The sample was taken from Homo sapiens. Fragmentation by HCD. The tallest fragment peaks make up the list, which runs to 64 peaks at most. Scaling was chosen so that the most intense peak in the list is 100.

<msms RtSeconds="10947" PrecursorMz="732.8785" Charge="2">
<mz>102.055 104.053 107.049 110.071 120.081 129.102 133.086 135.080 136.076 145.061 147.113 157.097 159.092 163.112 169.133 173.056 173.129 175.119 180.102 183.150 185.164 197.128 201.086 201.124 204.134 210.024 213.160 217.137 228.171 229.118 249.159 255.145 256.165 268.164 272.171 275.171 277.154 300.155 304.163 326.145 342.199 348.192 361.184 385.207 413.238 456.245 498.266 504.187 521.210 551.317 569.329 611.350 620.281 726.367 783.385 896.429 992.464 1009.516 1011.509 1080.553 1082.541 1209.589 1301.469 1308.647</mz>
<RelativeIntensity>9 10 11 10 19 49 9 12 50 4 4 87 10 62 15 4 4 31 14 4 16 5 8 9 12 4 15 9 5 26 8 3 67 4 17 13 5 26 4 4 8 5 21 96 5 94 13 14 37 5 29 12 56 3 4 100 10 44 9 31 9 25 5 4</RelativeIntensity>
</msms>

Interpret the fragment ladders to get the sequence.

The uncharged mass of the precursor at m/z 732.8785 (2+) is 1463.742 Da.

y ladder as read from the C-terminus, with water plus a proton (19.018) as the base:
y1 175.119: +156.101 = R
y2 304.163: +129.044 = E
y3 361.184: +57.021 = G
y4 521.210: +160.026 = C(+57.02)
y5 620.281: +99.071 = V
y7 896.429: +276.148 = a mass that would fit L/I + Y
y8 1009.516: +113.087 = L/I
y9 1080.553: +71.037 = A
y10 1209.589: +129.036 = E
y11 1308.647: +99.058 = V
Beyond the last y ion, up to the whole peptide (MH+): 156.10 = a mass that would fit R, or G + V

The b ladder begins at 1.007 (a proton) and is read from the N-terminus:
b 157.097: +156.090 = a mass that would fit R, or G + V
b 256.165: +99.068 = V
b 385.207: +129.042 = E
b 456.245: +71.038 = A
b 569.329: +113.084 = L/I

The steps fix (156.090 Da)VEAL(276.148 Da)VC(+57.02)GER, where a mass stands for residues that they leave open. L is written for L/I.

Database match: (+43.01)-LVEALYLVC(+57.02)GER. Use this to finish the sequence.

156.090: (+43.01)-L, 156.090 by calculation
276.148: YL, 276.147 by calculation
The peptide's calculated mass is 1463.744 Da.

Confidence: 0.99
Marked peaks:
102.055: imm. E
129.102: a1
136.076: imm. Y
157.097: b1
175.119: y1
185.164: int. LV-CO
201.086: int. EA
201.124: int. VE-CO
213.160: int. LV
228.171: a2
229.118: int. VE
249.159: int. LY-CO
256.165: b2
277.154: int. LY
300.155: int. VEA
304.163: y2
348.192: int. ALY
361.184: y3
385.207: b3
413.238: int. VEAL
456.245: b4
504.187: y4-NH3
521.210: y4
551.317: b5-H2O
569.329: b5
620.281: y5
896.429: y7
1009.516: y8
1080.553: y9
1209.589: y10
1308.647: y11